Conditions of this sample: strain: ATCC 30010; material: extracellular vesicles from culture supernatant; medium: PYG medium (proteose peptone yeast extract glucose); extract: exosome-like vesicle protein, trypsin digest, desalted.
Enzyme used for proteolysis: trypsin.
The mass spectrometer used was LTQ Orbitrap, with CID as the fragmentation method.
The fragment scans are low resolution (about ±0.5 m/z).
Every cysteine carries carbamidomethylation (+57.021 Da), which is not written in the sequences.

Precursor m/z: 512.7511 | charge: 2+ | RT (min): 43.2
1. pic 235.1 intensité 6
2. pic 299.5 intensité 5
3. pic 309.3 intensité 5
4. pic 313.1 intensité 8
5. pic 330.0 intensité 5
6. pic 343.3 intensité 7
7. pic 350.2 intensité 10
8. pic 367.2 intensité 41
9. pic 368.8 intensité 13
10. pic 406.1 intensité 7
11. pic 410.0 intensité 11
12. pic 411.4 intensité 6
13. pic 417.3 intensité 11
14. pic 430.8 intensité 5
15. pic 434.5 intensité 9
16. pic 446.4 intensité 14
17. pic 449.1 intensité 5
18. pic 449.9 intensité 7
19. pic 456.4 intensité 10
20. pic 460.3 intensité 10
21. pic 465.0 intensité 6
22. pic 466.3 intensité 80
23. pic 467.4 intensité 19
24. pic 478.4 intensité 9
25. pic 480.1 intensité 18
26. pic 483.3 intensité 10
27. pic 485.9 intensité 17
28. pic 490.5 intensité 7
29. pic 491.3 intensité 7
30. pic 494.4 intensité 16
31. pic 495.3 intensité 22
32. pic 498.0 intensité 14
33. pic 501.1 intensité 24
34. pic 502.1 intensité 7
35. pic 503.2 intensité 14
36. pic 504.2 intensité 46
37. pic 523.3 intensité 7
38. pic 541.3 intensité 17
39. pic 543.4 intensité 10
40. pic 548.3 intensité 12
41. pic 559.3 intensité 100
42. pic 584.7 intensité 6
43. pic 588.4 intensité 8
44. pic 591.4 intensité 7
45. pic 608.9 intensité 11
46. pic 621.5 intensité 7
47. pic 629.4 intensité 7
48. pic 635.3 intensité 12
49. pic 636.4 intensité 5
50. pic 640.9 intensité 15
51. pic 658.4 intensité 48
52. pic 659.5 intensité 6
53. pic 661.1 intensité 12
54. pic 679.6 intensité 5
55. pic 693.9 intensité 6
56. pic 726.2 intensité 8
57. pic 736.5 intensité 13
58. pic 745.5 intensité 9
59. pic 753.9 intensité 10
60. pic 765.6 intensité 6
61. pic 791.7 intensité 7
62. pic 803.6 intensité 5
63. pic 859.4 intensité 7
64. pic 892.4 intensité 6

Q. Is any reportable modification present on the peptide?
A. No reportable modification.

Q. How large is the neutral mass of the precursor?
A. Result 1023.488 Da; calc: (m/z − 1.00728) × 2.

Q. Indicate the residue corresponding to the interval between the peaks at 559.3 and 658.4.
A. The gap amounts to 99.1; the matching residue is valine (V) at residue mass 99.1.

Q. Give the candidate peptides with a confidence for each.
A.
- DGTTAIVSNF, 98%

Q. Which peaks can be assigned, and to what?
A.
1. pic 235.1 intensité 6 [unknown]
2. pic 299.5 intensité 5 [unknown]
3. pic 309.3 intensité 5 [unknown]
4. pic 313.1 intensité 8 [unknown]
5. pic 330.0 intensité 5 [unknown]
6. pic 343.3 intensité 7 [unknown]
7. pic 350.2 intensité 10 [y3-NH3]
8. pic 367.2 intensité 41 [y3]
9. pic 368.8 intensité 13 [unknown]
10. pic 406.1 intensité 7 [unknown]
11. pic 410.0 intensité 11 [unknown]
12. pic 411.4 intensité 6 [unknown]
13. pic 417.3 intensité 11 [unknown]
14. pic 430.8 intensité 5 [unknown]
15. pic 434.5 intensité 9 [unknown]
16. pic 446.4 intensité 14 [unknown]
17. pic 449.1 intensité 5 [unknown]
18. pic 449.9 intensité 7 [unknown]
19. pic 456.4 intensité 10 [unknown]
20. pic 460.3 intensité 10 [unknown]
21. pic 465.0 intensité 6 [unknown]
22. pic 466.3 intensité 80 [y4]
23. pic 467.4 intensité 19 [y4 isotope]
24. pic 478.4 intensité 9 [unknown]
25. pic 480.1 intensité 18 [unknown]
26. pic 483.3 intensité 10 [unknown]
27. pic 485.9 intensité 17 [unknown]
28. pic 490.5 intensité 7 [unknown]
29. pic 491.3 intensité 7 [unknown]
30. pic 494.4 intensité 16 [unknown]
31. pic 495.3 intensité 22 [unknown]
32. pic 498.0 intensité 14 [unknown]
33. pic 501.1 intensité 24 [unknown]
34. pic 502.1 intensité 7 [unknown]
35. pic 503.2 intensité 14 [unknown]
36. pic 504.2 intensité 46 [prec-H2O++]
37. pic 523.3 intensité 7 [unknown]
38. pic 541.3 intensité 17 [b6-H2O]
39. pic 543.4 intensité 10 [unknown]
40. pic 548.3 intensité 12 [unknown]
41. pic 559.3 intensité 100 [b6]
42. pic 584.7 intensité 6 [unknown]
43. pic 588.4 intensité 8 [unknown]
44. pic 591.4 intensité 7 [unknown]
45. pic 608.9 intensité 11 [unknown]
46. pic 621.5 intensité 7 [unknown]
47. pic 629.4 intensité 7 [unknown]
48. pic 635.3 intensité 12 [unknown]
49. pic 636.4 intensité 5 [unknown]
50. pic 640.9 intensité 15 [unknown]
51. pic 658.4 intensité 48 [b7]
52. pic 659.5 intensité 6 [b7 isotope]
53. pic 661.1 intensité 12 [unknown]
54. pic 679.6 intensité 5 [unknown]
55. pic 693.9 intensité 6 [unknown]
56. pic 726.2 intensité 8 [unknown]
57. pic 736.5 intensité 13 [unknown]
58. pic 745.5 intensité 9 [b8]
59. pic 753.9 intensité 10 [unknown]
60. pic 765.6 intensité 6 [unknown]
61. pic 791.7 intensité 7 [unknown]
62. pic 803.6 intensité 5 [unknown]
63. pic 859.4 intensité 7 [b9]
64. pic 892.4 intensité 6 [y9-NH3]

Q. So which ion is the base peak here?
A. The peak at m/z 559.3 is assigned to b6, which represents the first 6 residues (DGTTAI), charge 1+.